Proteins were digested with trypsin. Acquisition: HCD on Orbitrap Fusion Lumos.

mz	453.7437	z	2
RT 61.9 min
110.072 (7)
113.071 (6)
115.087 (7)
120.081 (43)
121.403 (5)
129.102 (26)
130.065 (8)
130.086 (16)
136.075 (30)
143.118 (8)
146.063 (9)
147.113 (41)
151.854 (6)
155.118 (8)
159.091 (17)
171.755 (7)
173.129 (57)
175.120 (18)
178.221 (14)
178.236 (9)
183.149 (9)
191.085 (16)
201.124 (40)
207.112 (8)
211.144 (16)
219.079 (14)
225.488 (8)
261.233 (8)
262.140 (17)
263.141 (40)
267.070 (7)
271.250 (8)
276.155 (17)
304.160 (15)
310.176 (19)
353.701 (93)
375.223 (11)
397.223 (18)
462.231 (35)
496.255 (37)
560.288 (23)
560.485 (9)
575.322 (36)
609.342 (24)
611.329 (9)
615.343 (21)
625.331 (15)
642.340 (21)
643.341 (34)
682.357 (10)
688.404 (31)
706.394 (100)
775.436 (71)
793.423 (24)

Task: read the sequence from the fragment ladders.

Precursor record: m/z 453.7437 | charge 2+ | neutral mass 905.473 Da.

From a start of water plus a proton (19.018), the y ions read from the C-terminal end:
y1 147.113: +128.095 = K
y2 276.155: +129.042 = E
y3 462.231: +186.076 = W
y4 575.322: +113.091 = L/I
y5 688.404: +113.082 = L/I
y6 775.436: +87.032 = S
Going from the last y ion to the whole peptide (MH+): 131.04 = M

The matched peptide reads MSIIWEK and has a calculated mass of 905.468 Da. Note that the steps do not separate L from I.

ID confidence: 99%
Marked peaks:
y1-H2O: 129.10
y1-NH3: 130.09
y1: 147.11
imm. W: 159.09
a2: 191.09
b2: 219.08
y2: 276.16
y3: 462.23
y4: 575.32
y5: 688.40
y6: 775.44